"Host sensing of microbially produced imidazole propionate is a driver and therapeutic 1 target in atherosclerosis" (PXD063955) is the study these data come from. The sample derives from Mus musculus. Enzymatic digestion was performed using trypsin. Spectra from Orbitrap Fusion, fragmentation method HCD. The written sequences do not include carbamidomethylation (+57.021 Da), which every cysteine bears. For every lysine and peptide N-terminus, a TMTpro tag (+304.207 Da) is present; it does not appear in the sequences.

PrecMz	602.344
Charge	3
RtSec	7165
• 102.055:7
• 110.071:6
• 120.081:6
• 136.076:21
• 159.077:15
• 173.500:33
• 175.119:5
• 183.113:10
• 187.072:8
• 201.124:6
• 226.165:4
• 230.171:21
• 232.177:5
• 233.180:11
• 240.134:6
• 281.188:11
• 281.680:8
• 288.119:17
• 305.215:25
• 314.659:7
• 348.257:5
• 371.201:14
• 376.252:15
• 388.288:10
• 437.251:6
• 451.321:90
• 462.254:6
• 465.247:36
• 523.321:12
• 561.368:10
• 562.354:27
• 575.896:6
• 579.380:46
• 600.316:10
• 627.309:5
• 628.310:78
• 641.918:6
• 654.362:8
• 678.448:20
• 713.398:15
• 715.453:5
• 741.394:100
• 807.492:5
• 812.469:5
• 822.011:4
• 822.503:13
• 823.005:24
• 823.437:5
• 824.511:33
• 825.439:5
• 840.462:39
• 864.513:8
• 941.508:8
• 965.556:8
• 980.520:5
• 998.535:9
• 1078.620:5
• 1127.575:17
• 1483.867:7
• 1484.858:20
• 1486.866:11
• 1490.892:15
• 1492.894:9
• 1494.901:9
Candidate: CYLVTGEVQK
Match confidence: 0.99
Alternative assignments: nothing close
Elemental formula: C68[13C]14H135N15[15N]4O23S | Theoretical neutral mass: 1804.0050 Da | Explained intensity: 65% | Backbone bonds with an ion: 9 of 9 | Organism: Mus musculus | Precursor neutral mass: 1804.010 Da
What each peak is: imm. E = 102.055, imm. Y = 136.076, internal TG = 159.077, internal VT-H2O = 183.113, internal GE = 187.072, internal VT = 201.124, y1(2+) = 226.165, y2-NH3(2+) = 281.680, internal TGE = 288.119, cleaved tag = 305.215, a1 = 437.251, y1 = 451.321, b1 = 465.247, y2-H2O = 561.368, y2-NH3 = 562.354, y2 = 579.380, a2 = 600.316, b2 = 628.310, y3 = 678.448, a3 = 713.398, b3 = 741.394, y4 = 807.492, a4 = 812.469, b4 = 840.462, y5 = 864.513, b5 = 941.508, y6 = 965.556, b6-H2O = 980.520, b6 = 998.535, b7 = 1127.575